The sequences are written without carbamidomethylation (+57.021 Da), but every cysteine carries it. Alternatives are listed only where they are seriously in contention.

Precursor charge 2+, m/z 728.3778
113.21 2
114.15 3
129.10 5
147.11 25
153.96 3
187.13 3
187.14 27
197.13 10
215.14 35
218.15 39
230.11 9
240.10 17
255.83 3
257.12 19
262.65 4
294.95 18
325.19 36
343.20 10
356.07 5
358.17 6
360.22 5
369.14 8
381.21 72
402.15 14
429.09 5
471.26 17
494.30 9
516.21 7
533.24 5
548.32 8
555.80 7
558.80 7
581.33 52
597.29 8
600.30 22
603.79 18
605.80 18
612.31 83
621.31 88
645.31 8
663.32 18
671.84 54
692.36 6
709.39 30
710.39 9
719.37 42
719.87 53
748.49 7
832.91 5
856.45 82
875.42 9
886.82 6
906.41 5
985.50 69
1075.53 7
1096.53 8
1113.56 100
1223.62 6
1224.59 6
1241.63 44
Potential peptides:
1) ITQQQ(+0.98)FQSIYAK, confident
Modified residues: deamidation on Q5
Formula: C66H102N16O21
Theoretical neutral mass: 1454.7405 Da
Share of listed intensity explained: 84%
Backbone bonds with an ion: 11 of 11
Precursor neutral mass: 1454.741 Da
Residues the ladder does not order: none
Fragment ions: 129.10 is y1-H2O, 147.11 is y1, 187.14 is a2, 197.13 is b2-H2O, 215.14 is b2, 218.15 is y2, 230.11 is int(TQ), 257.12 is int(QQ), 325.19 is b3-H2O, 343.20 is b3, 358.17 is int(TQQ), 381.21 is y3, 471.26 is b4, 494.30 is y4, 533.24 is int(QQQ(+0.98)F), 581.33 is y5, 600.30 is b5, 612.31 is y10-H2O^2+, 621.31 is y10^2+, 663.32 is y11-NH3^2+, 671.84 is y11^2+, 692.36 is y6-NH3, 709.39 is y6, 719.37 is parent-H2O^2+, 719.87 is parent-NH3^2+, 856.45 is y7, 875.42 is b7, 985.50 is y8, 1075.53 is b9, 1096.53 is y9-NH3, 1113.56 is y9, 1224.59 is y10-NH3, 1241.63 is y10

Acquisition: The biological source of the sample is Homo sapiens. Digested with trypsin. Fragmentation was done with HCD.